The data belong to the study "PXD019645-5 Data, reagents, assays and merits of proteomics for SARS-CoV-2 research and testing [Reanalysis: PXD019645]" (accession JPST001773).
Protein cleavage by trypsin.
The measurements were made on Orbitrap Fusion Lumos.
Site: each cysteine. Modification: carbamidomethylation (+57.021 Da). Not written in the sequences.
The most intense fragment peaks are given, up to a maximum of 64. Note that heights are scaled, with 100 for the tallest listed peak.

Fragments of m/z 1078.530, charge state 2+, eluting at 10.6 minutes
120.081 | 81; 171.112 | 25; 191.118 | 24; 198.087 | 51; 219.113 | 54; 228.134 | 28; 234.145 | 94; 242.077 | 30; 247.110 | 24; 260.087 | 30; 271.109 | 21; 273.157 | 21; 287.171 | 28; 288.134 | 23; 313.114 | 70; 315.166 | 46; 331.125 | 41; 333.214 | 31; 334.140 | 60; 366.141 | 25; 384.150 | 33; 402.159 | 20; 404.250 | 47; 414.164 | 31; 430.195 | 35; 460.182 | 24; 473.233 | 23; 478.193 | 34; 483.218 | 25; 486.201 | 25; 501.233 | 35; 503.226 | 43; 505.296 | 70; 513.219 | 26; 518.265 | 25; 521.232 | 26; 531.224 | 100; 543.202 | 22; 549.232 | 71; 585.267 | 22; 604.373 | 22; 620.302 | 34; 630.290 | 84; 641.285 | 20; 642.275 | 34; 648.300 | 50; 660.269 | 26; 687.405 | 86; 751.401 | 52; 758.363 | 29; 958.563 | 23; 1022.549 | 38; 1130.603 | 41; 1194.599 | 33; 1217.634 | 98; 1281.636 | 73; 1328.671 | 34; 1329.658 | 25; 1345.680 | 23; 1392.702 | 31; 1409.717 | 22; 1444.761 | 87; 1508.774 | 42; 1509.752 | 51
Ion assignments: b6-H2O (531.22), y13-CH4SO (1217.63), y2 (234.15), y15-CH4SO (1444.76), y7-CH4SO (687.41), b7-H2O (630.29), imm F (120.08), y13 (1281.64), b6 (549.23), y5 (505.30), b3 (334.14), b2 (219.11), y7 (751.40), b7 (648.30), y4 (404.25), int. VQS (315.17), y15 (1508.77), y12-CH4SO (1130.60), int. ADGS (331.13), y10 (1022.55), b5 (478.19), a7 (620.30), y12 (1194.60), y3 (333.21), int. DGS-H2O (242.08), int. DGS (260.09), int. VQ (228.13), a6 (521.23), int. AV (171.11), int. VM(ox) (247.11), a2 (191.12), b5-H2O (460.18), y10-CH4SO (958.56), y6 (604.37)
Assignment: FADGSAVVQSGDTAVM(ox)VTAVSK (0.99)
Chemical formula: C91H150N24O34S
Theoretical neutral mass: 2155.0467 Da
Explained intensity: 65%
Backbone bonds with an ion: 14 of 21
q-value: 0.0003
Measured neutral mass: 2155.045 Da
Order not shown by the fragments: F1-A2, G4-S5, V8-Q9, G11-D12, T13-V15, S21-K22